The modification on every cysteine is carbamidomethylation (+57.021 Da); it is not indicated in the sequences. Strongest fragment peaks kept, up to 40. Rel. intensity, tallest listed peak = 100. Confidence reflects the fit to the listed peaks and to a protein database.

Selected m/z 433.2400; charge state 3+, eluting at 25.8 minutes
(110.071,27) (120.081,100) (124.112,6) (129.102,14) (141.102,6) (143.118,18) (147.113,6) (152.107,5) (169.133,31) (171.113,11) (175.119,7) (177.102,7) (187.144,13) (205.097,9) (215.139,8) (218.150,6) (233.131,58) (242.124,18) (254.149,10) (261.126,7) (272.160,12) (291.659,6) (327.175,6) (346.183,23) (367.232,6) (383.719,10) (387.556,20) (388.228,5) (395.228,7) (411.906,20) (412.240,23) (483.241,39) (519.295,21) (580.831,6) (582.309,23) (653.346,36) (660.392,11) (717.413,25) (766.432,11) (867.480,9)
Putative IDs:
  M[Oxidation]IGLTIAVHNGR	99%
Modifications: oxidation on M1
Mass error: +0.7 ppm
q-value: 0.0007
Peptide ends: one end was not made by the enzyme
Residues the ladder does not order: M1-I2, G3-L4, N10-G11
Interpreted peaks: imm. H (110.071), internal IG-CO (143.118), internal IG (171.113), y1 (175.119), internal LT-CO (187.144), internal LT (215.139), a2 (233.131), y4²⁺ (242.124), b3-CH4SO (254.149), b2 (261.126), internal GLT (272.160), y5²⁺ (291.659), y6²⁺ (327.175), y3 (346.183), b4-CH4SO (367.232), y7²⁺ (383.719), prec-CH4SO³⁺ (411.906), prec-CH4SO³⁺+i (412.240), y4 (483.241), y10²⁺ (519.295), y5 (582.309), y6 (653.346), y7 (766.432), y8 (867.480)

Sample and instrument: Recorded for this sample: method: data-dependent acquisition. Protease used: trypsin. The experiment used HCD for fragmentation.